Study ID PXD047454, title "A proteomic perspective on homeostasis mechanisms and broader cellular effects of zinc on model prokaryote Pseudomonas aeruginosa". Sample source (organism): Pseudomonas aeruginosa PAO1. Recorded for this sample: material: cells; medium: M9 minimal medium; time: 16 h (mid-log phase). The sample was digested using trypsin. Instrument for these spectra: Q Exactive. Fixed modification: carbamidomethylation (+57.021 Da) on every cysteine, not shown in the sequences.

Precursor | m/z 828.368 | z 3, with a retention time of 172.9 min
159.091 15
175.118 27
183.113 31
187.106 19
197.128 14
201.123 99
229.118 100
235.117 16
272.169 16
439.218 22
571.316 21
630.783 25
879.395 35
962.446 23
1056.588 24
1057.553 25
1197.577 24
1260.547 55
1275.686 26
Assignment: EVLDVEFDEFPHM[Oxidation]PFEEAMR
Confidence: 60%
Measured neutral mass: 2482.082 Da
Peak identities:
159.091 15 none
175.118 27 y1
183.113 31 none
187.106 19 none
197.128 14 none
201.123 99 a2
229.118 100 b2
235.117 16 PH internal
272.169 16 none
439.218 22 b4-H2O
571.316 21 none
630.783 25 y10^2+
879.395 35 y7
962.446 23 none
1056.588 24 none
1057.553 25 none
1197.577 24 none
1260.547 55 y10
1275.686 26 none